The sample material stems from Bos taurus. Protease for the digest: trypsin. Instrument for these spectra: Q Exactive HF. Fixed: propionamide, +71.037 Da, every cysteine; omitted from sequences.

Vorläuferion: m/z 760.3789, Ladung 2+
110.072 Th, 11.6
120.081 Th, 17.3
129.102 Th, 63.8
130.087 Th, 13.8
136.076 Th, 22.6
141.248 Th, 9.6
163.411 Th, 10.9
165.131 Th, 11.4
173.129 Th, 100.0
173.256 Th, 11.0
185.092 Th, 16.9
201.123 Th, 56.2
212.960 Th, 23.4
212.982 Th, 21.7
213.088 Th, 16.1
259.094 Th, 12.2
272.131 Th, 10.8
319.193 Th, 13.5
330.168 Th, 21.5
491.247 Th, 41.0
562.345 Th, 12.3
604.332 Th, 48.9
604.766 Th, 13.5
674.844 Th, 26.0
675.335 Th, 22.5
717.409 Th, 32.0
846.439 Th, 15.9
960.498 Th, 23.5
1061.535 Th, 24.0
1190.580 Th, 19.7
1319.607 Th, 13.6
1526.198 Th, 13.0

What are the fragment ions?
a2 at 173.129, y1-18 at 129.102, b2 at 201.123, y6 at 604.332, y5 at 491.247, y7 at 717.409, y10 at 1061.535, y9 at 960.498, b3 at 330.168, y11 at 1190.580, y1-17 at 130.087, y12 at 1319.607, y3 at 319.193, EE internal at 259.094

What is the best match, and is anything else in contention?
SLEETNEILGDTAK
Assignment confidence: very strong, 99%

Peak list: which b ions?
b2 and b3.

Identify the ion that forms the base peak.
m/z 173.129, ion a2, the first 2 residues (SL), charge 1+, minus CO.